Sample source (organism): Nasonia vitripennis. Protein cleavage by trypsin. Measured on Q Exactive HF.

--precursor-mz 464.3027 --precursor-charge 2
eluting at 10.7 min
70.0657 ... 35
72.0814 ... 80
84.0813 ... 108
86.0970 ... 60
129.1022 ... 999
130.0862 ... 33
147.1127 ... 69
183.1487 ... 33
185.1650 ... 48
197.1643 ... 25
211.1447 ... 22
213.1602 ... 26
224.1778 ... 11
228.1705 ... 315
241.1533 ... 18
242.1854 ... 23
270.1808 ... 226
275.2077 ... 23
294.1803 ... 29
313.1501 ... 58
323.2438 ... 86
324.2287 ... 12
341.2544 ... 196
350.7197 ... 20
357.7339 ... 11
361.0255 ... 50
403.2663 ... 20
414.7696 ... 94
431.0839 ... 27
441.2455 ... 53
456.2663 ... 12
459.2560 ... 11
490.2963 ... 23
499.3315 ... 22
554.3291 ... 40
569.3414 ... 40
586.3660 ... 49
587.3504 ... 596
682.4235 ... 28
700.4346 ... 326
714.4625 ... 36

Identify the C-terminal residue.
K (lysine).

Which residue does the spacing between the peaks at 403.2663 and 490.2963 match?
Peak-to-peak difference 87.0300; matches serine (S), residue mass 87.0320.

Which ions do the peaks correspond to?
147.1127 (y1 +K), 275.2077 (y2 +K), 403.2663 (y4 +GA), 490.2963 (y5 +S), 587.3504 (y6 +P), 294.1803 (y6++), 700.4346 (y7 +L), 350.7197 (y7++), 414.7696 (y8++ +K), 228.1705 (b2 +VK), 341.2544 (b3 +L), 129.1022 (y1-H2O), 130.0862 (y1-NH3), 569.3414 (y6-H2O), 682.4235 (y7-H2O), 211.1447 (b2-NH3), 323.2438 (b3-H2O), 324.2287 (b3-NH3), 242.1854 (internal-KL), 313.1501 (internal-PSGA), 441.2455 (internal-PSGAK), 70.0657 (immonium P), 72.0814 (immonium V), 84.0813 (immonium K-NH3), 86.0970 (immonium L/I)

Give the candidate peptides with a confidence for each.
VKLPSGAKK [very high]

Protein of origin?
Large ribosomal subunit protein uL2 (100118050, K7IWL3), residues 148 to 156.